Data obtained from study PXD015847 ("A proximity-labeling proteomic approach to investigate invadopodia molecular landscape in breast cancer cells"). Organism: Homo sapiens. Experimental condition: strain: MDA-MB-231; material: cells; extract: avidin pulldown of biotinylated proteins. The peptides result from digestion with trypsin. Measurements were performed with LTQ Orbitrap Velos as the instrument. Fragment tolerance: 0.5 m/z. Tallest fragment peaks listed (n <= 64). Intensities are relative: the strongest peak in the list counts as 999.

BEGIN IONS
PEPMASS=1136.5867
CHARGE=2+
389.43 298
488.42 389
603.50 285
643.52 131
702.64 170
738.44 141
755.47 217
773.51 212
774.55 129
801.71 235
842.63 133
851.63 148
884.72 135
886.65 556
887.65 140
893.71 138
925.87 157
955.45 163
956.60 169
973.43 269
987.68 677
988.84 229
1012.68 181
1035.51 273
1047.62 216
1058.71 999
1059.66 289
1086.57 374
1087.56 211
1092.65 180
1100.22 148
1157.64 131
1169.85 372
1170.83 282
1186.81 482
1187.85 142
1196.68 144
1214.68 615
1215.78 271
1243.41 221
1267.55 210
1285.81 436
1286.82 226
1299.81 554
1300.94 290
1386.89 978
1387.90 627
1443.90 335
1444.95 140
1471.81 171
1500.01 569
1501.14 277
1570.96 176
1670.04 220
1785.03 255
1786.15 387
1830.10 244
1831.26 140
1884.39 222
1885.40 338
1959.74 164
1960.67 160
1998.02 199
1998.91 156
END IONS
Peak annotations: 389.43 is y3 | 488.42 is y4 | 603.50 is y5 | 643.52 is b11^2 | 702.64 is y6 | 755.47 is b6-18 | 773.51 is b6 | 774.55 is b6 isotope | 801.71 is y7 | 886.65 is b7 | 887.65 is b7 isotope | 955.45 is b8-18 | 956.60 is b8-17 | 987.68 is y9 | 988.84 is y9 isotope | 1058.71 is y10 | 1059.66 is y10 isotope | 1086.57 is b9 | 1087.56 is b9 isotope | 1186.81 is y11 | 1187.85 is y11 isotope | 1196.68 is b10-18 | 1214.68 is b10 | 1215.78 is b10 isotope | 1285.81 is b11 | 1286.82 is b11 isotope | 1299.81 is y12 | 1300.94 is y12 isotope | 1386.89 is y13 | 1387.90 is y13 isotope | 1471.81 is b13 | 1500.01 is y14 | 1501.14 is y14 isotope | 1570.96 is b14 | 1670.04 is b15 | 1785.03 is b16 | 1830.10 is y17 | 1831.26 is y17 isotope
Peptide call: KQE[Carbamidomethyl]NSELSLQAGEVVDVIEK (prob. 40%); or KQENSE[Carbamidomethyl]LSLQAGEVVDVIEK (prob. 15%); or K[Carbamidomethyl]QENSELSLQAGEVVDVIEK (prob. 10%); or [Carbamidomethyl]-KQENSELSLQAGEVVDVIEK (prob. 5%)